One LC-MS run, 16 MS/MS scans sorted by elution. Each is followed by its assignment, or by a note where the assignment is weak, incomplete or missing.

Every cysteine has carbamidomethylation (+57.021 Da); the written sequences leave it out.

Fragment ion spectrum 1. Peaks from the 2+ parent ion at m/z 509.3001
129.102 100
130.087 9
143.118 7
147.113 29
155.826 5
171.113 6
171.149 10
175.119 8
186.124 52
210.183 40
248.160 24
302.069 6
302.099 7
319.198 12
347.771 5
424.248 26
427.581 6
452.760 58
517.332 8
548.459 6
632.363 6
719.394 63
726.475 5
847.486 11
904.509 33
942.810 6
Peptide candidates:
* IGKSDVVATK: 0.99
Molecular formula: C44H80N12O15; Matched intensity: 81%; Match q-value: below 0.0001; Precursor neutral mass: 1016.586 Da; Residues whose order the peaks leave open: none
Annotated peaks: y1 +K (147.113); y2 +T (248.160); y3 +A (319.198); y5 +VV (517.332); y6 +D (632.363); y7 +S (719.394); y8 +K (847.486); y8^2 (424.248); y9 +G (904.509); y9^2 (452.760); b2 +IG (171.113); y1-18 (129.102); y1-17 (130.087); a2 (143.118); int. GK (186.124)

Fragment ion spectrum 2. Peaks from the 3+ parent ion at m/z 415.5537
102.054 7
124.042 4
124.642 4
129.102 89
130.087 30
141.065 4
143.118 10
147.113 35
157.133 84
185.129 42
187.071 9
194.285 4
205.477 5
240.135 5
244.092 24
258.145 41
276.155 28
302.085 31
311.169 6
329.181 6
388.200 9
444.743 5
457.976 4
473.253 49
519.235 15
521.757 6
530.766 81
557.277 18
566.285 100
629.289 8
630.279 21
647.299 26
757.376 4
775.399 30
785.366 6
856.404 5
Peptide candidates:
* LADGLKQNEEK: 0.99
Molecular formula: C52H89N15O20; Matched intensity: 87%; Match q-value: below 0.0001; Precursor neutral mass: 1243.639 Da; Residues whose order the peaks leave open: N8-E9
Annotated peaks: y1 +K (147.113); y2 +E (276.155); y4 +NE (519.235); y5 +Q (647.299); y6 +K (775.399); y6^2 (388.200); y7^2 +L (444.743); y8^2 +G (473.253); y9^2 +D (530.766); y10^2 +A (566.285); b2 +LA (185.129); y1-18 (129.102); y1-17 (130.087); y2-18 (258.145); y5-18 (629.289); y6-18 (757.376); y9-18^2 (521.757); y10-18^2 (557.277); a2 (157.133); int. AD (187.071); int. NE (244.092); imm(E) (102.054)

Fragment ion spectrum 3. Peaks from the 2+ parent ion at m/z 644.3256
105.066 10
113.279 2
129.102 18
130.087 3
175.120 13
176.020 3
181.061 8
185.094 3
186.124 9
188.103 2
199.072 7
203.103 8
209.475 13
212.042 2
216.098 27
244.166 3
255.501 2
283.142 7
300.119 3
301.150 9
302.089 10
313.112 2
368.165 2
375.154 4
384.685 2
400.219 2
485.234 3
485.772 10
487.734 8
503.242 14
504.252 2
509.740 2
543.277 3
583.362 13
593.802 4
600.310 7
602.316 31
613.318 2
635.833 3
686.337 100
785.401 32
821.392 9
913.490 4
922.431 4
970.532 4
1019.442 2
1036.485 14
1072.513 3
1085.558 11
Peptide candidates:
* TTDGKVPNNWR: 0.99
Molecular formula: C55H86N18O18; Matched intensity: 58%; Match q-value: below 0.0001; Precursor neutral mass: 1286.637 Da; Residues whose order the peaks leave open: P7-W10
Annotated peaks: y1 +R (175.120); y5 (686.337); y6 +V (785.401); y7 +K (913.490); y8 +G (970.532); y8^2 (485.772); y9 +D (1085.558); y9^2 (543.277); y10^2 +T (593.802); b2 +TT (203.103); b4 +DG (375.154); b5 +K (503.242); b6 +V (602.316); b2-18 (185.094); b3-18 (300.119); b5-18 (485.234); int. GK (186.124); int. DGK (301.150); int. DGKV (400.219)

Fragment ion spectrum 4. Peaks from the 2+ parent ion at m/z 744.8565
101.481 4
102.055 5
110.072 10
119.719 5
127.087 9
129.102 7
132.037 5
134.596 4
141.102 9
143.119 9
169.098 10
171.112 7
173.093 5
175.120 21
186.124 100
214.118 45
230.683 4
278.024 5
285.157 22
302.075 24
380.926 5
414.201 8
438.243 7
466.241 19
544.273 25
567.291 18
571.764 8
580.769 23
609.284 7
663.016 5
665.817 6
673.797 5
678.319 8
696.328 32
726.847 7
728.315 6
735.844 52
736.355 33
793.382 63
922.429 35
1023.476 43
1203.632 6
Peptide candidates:
* GTLGHTEPGTFSER: 0.99
Molecular formula: C63H97N19O23; Matched intensity: 56%; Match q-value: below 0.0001; Precursor neutral mass: 1487.698 Da; Residues whose order the peaks leave open: G1-T2, G9-E13
Annotated peaks: y1 +R (175.120); y8 (922.429); y9 +T (1023.476); y10^2 +H (580.769); y11^2 +G (609.284); y12^2 +L (665.817); b5 (466.241); b6 +T (567.291); b7 +E (696.328); b8 +P (793.382); y10-18^2 (571.764); b7-18 (678.319); a5 (438.243); prec-18^2 (735.844); prec-17^2 (736.355); int. LG-28 (143.119); int. LG (171.112); imm(E) (102.055); imm(H) (110.072)

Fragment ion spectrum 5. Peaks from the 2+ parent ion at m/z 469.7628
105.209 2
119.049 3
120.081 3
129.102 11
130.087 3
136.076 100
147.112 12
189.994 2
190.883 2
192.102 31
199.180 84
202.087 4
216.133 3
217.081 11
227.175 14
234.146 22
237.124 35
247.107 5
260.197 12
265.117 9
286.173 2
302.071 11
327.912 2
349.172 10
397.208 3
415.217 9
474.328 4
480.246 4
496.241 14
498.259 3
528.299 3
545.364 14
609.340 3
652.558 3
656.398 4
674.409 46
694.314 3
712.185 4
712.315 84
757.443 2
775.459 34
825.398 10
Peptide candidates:
* YTEATLIK: 0.99
Molecular formula: C43H71N9O14; Matched intensity: 47%; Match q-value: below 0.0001; Precursor neutral mass: 937.511 Da; Residues whose order the peaks leave open: T5-L6
Annotated peaks: y1 +K (147.112); y2 +I (260.197); y4 +TL (474.328); y5 +A (545.364); y6 +E (674.409); y7 +T (775.459); b2 +YT (265.117); y1-18 (129.102); y1-17 (130.087); y6-18 (656.398); y7-18 (757.443); b2-18 (247.107); a2 (237.124); int. EATL (415.217); imm(Y) (136.076)
Probably co-isolated: LISEFDSK, 2+, precursor 469.74. Ions: b2 (227.175); y2 (234.146); y3 (349.172); y4 (496.241); y6 (712.315); y7 (825.398)

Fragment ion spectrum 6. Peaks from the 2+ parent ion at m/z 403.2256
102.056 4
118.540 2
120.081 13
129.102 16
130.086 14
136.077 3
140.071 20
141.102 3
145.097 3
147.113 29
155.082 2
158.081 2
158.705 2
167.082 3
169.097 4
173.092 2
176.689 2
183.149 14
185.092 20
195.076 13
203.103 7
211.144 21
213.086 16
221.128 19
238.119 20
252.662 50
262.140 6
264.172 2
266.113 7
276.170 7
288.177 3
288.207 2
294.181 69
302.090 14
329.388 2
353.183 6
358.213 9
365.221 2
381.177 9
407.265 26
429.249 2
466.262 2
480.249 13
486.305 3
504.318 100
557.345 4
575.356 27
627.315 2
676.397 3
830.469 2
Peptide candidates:
* ETAPLFK: 0.99
Molecular formula: C38H60N8O11; Matched intensity: 72%; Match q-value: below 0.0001; Precursor neutral mass: 804.437 Da; Residues whose order the peaks leave open: none
Annotated peaks: y1 +K (147.113); y2 +F (294.181); y3 +L (407.265); y4 +P (504.318); y4^2 (252.662); y5 +A (575.356); y6 +T (676.397); y1-18 (129.102); y1-17 (130.086); y2-18 (276.170); y4-18 (486.305); b2-18 (213.086); b4-18 (381.177); a1 (102.056); a2 (203.103); int. AP-28 (141.102); int. TA-28 (145.097); int. TA-18 (155.082); int. AP (169.097); int. TA (173.092); int. PL-28 (183.149); int. PL (211.144); int. PLF (358.213); int. APLF (429.249); imm(F) (120.081)

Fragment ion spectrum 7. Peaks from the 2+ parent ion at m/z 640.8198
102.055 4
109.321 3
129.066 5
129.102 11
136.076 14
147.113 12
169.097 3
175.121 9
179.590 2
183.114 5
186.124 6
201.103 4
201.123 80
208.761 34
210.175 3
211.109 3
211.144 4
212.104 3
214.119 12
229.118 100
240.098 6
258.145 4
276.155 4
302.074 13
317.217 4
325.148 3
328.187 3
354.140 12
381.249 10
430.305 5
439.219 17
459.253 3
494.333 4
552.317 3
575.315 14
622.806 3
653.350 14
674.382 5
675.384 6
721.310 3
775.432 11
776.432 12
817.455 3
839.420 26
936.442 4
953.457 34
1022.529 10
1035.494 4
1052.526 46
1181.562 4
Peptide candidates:
* VEVNGETLYEK: 0.99
Molecular formula: C56H89N13O21; Matched intensity: 65%; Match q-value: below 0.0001; Precursor neutral mass: 1279.625 Da; Residues whose order the peaks leave open: G5-E6, T7-L8
Annotated peaks: y1 +K (147.113); y2 +E (276.155); y3 +Y (439.219); y5 +TL (653.350); y7 +GE (839.420); y8 +N (953.457); y9 +V (1052.526); y10 +E (1181.562); b2 +VE (229.118); b3 +V (328.187); y1-18 (129.102); y2-18 (258.145); y9-17 (1035.494); b2-18 (211.109); a2 (201.123); int. VN-28 (186.124); int. VN (214.119); imm(E) (102.055); imm(Y) (136.076)

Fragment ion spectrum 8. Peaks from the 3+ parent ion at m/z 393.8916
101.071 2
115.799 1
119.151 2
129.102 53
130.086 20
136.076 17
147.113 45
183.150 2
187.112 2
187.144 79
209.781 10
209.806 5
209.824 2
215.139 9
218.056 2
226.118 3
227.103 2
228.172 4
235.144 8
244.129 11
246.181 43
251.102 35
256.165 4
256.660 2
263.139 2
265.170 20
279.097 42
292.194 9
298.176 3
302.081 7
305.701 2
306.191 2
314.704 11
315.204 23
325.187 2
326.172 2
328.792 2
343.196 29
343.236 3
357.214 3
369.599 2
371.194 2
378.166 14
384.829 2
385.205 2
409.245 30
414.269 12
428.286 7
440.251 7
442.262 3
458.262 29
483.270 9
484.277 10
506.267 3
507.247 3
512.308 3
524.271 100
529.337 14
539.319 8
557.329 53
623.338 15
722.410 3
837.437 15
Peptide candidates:
* TIKDVVDYVK: 0.99
Molecular formula: C54H90N12O17; Matched intensity: 81%; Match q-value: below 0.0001; Precursor neutral mass: 1178.653 Da; Residues whose order the peaks leave open: T1-I2
Annotated peaks: y1 +K (147.113); y2 +V (246.181); y3 +Y (409.245); y4 +D (524.271); y5 +V (623.338); y6 +V (722.410); y7 +D (837.437); y8^2 +K (483.270); b2 +TI (215.139); b3 +K (343.236); b4 +D (458.262); b5 +V (557.329); y1-18 (129.102); y1-17 (130.086); y2-18 (228.172); y4-17 (507.247); b4-18 (440.251); b5-18 (539.319); a2 (187.144); a5 (529.337); int. YV-28 (235.144); int. KD (244.129); int. DY-28 (251.102); int. YV (263.139); int. DY (279.097); int. KDV (343.196); int. IKD (357.214); int. VDY (378.166); imm(Y) (136.076)

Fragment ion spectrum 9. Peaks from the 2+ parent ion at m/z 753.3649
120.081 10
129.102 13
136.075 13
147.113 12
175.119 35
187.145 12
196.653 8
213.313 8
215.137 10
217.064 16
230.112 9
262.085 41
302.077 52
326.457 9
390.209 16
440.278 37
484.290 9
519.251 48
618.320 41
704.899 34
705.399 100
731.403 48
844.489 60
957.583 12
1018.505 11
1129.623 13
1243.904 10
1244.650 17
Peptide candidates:
* M(ox)NDGDILLVENTR: 0.99
Molecular formula: C61H104N18O24S; Matched intensity: 47%; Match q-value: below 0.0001; Precursor neutral mass: 1504.715 Da; Residues whose order the peaks leave open: M1-N2, G4-D5, N11-T12
Annotated peaks: y1 +R (175.119); y3 +NT (390.209); y4 +E (519.251); y5 +V (618.320); y6 +L (731.403); y7 +L (844.489); y8 +I (957.583); y10 +GD (1129.623); y11 +D (1244.650); b2 +M(ox)N (262.085)

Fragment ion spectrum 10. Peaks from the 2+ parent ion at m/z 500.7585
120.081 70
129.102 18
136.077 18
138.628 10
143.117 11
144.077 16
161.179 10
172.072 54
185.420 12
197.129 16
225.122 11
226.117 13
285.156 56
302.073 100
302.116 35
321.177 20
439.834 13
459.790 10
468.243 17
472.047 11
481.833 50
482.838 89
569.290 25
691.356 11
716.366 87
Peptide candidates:
* NGLFTFSSK: 0.99
Molecular formula: C46H69N11O14; Matched intensity: 48%; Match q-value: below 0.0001; Precursor neutral mass: 999.502 Da; Residues whose order the peaks leave open: N1-G2, S7-K9
Annotated peaks: y3 +SSK (321.177); y4 +F (468.243); y5 +T (569.290); y6 +F (716.366); b2 +NG (172.072); b3 +L (285.156); y1-18 (129.102); y4-17^2 (226.117); a2 (144.077); imm(F) (120.081)

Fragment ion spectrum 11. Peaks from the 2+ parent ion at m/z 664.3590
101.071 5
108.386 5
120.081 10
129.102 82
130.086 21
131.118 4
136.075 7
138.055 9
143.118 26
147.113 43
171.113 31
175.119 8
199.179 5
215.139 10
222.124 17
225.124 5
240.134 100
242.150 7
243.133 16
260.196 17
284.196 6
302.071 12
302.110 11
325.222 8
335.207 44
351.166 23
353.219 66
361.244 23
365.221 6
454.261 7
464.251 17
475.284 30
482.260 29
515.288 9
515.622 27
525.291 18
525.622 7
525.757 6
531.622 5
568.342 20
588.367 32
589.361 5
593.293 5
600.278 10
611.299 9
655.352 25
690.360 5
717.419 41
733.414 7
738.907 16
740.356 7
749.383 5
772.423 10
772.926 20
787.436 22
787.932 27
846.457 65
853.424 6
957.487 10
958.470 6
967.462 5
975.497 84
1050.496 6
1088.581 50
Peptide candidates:
* (pyro)-QKLEEELNTLK: 0.99
Molecular formula: C58H98N14O21; Matched intensity: 70%; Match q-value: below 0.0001; Precursor neutral mass: 1326.703 Da; Residues whose order the peaks leave open: Q1-K2
Annotated peaks: y1 +K (147.113); y2 +L (260.196); y3 +T (361.244); y4 +N (475.284); y5 +L (588.367); y6 +E (717.419); y7 +E (846.457); y8 +E (975.497); y9 +L (1088.581); b2 +(pyro)-QK (240.134); b3 +L (353.219); b4 +E (482.260); b5 +E (611.299); b6 +E (740.356); b7 +L (853.424); b8 +N (967.462); y1-18 (129.102); y1-17 (130.086); y8-18 (957.487); y8-17 (958.470); b2-18 (222.124); b3-18 (335.207); b4-18 (464.251); b5-18 (593.293); b9-18 (1050.496); b9-18^2 (525.757); a3 (325.222); prec-18^2 (655.352); int. TL (215.139); int. LE-18 (225.124); int. LE (243.133); imm(Q) (101.071)

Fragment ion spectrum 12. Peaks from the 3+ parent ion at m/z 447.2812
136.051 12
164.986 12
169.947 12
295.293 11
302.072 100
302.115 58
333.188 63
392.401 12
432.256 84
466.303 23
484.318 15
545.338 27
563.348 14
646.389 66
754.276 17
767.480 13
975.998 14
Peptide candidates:
* EIKIPITLVSAR: 0.90
Molecular formula: C61H110N16O17; Matched intensity: 50%; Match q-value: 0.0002; Precursor neutral mass: 1338.822 Da; Residues whose order the peaks leave open: E1-I4, P5-I6, S10-R12
Annotated peaks: y3 +SAR (333.188); y4 +V (432.256); y5 +L (545.338); y6 +T (646.389); b4 (484.318); b4-18 (466.303)

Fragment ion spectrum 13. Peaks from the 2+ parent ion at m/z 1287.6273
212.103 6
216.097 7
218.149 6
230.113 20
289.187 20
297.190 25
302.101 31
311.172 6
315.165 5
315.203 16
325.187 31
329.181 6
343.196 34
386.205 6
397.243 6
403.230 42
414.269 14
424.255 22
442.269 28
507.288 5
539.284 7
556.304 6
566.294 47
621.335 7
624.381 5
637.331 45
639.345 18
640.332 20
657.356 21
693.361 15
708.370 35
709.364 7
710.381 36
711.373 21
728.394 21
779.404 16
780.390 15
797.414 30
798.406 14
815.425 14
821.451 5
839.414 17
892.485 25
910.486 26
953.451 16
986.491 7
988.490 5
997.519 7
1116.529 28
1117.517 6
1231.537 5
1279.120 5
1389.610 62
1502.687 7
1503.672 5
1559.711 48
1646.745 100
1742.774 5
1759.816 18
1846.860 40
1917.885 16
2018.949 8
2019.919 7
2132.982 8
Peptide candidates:
* AGTIVNTASISGLTGDYNMAAYNAAK: 0.99
Molecular formula: C110H176N30O39S; Matched intensity: 79%; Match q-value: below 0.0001; Precursor neutral mass: 2573.240 Da; Residues whose order the peaks leave open: A1-T3, T14-G15, D16-Y17, A25-K26
Annotated peaks: y2 +AK (218.149); y3 +A (289.187); y4 +N (403.230); y5 +Y (566.294); y6 +A (637.331); y7 +A (708.370); y8 +M (839.414); y9 +N (953.451); y11 +DY (1231.537); y13 +TG (1389.610); y14 +L (1502.687); y15 +G (1559.711); y16 +S (1646.745); y17 +I (1759.816); y18 +S (1846.860); y19 +A (1917.885); y20 +T (2018.949); y21 +N (2132.982); b3 +AGT (230.113); b4 +I (343.196); b5 +V (442.269); b6 +N (556.304); b7 +T (657.356); b8 +A (728.394); b9 +S (815.425); y4-17 (386.205); b3-18 (212.103); b4-18 (325.187); b5-18 (424.255); b6-17 (539.284); b7-18 (639.345); b7-17 (640.332); b8-18 (710.381); b8-17 (711.373); b9-18 (797.414); b9-17 (798.406); b11-18 (997.519); a4 (315.203); a5 (414.269); prec-17^2 (1279.120); int. NT (216.097); int. VNT (315.165); int. GLTG (329.181)

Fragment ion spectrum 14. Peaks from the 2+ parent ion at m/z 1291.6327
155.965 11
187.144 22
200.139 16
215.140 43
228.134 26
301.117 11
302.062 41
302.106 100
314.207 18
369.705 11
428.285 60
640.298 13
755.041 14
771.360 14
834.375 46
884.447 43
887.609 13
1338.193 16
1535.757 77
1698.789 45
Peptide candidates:
* NIINSDNIYPNTYLIGDNCQLK: 0.60
* something else: 0.40
Precursor neutral mass: 2581.251 Da
Annotated peaks: y7 (834.375); y13 (1535.757); y14 +Y (1698.789); b2 +NI (228.134); b7 (771.360); b8 +I (884.447); b6-17 (640.298); a2 (200.139)

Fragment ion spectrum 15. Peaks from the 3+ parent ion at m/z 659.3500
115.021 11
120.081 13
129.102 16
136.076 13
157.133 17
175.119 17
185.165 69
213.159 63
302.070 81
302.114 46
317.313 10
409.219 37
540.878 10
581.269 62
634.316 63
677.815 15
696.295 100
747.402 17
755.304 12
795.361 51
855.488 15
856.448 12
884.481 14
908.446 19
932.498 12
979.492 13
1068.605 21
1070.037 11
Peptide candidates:
* LVVDEKEALALVDGDAYR: 0.99
Molecular formula: C87H142N22O30; Matched intensity: 57%; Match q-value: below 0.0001; Precursor neutral mass: 1975.028 Da; Residues whose order the peaks leave open: L1-V2, V3-A8, G14-D15, A16-Y17
Annotated peaks: y1 +R (175.119); y3 +AY (409.219); y5 +GD (581.269); y6 +D (696.295); y7 +V (795.361); y8 +L (908.446); y9 +A (979.492); b2 +LV (213.159); b8 (884.481); b10 +LA (1068.605); a2 (185.165); imm(Y) (136.076)

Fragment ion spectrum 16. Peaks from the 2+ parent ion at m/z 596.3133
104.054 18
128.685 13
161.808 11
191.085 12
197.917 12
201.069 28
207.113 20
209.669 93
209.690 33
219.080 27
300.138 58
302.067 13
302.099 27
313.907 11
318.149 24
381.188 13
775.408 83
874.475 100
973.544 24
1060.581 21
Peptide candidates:
* MSVVDWVLSR: 0.90
Molecular formula: C53H86N14O15S; Matched intensity: 62%; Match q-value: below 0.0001; Precursor neutral mass: 1190.612 Da; Residues whose order the peaks leave open: D5-R10
Annotated peaks: y6 (775.408); y7 +V (874.475); y8 +V (973.544); y9 +S (1060.581); b2 +MS (219.080); b3 +V (318.149); b2-18 (201.069); b3-18 (300.138); a2 (191.085); imm(M) (104.054)

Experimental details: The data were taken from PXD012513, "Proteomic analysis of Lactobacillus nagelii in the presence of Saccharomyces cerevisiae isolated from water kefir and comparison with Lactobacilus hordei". Experimental condition: organism: Liquorilactobacillus hordei; strain: TMW 1.1822; material: whole culture cells; treatment: none (single culture); time: 10 hour; medium: water kefir medium. Enzyme used for proteolysis: trypsin. How were the spectra acquired? On Q Exactive HF, using HCD.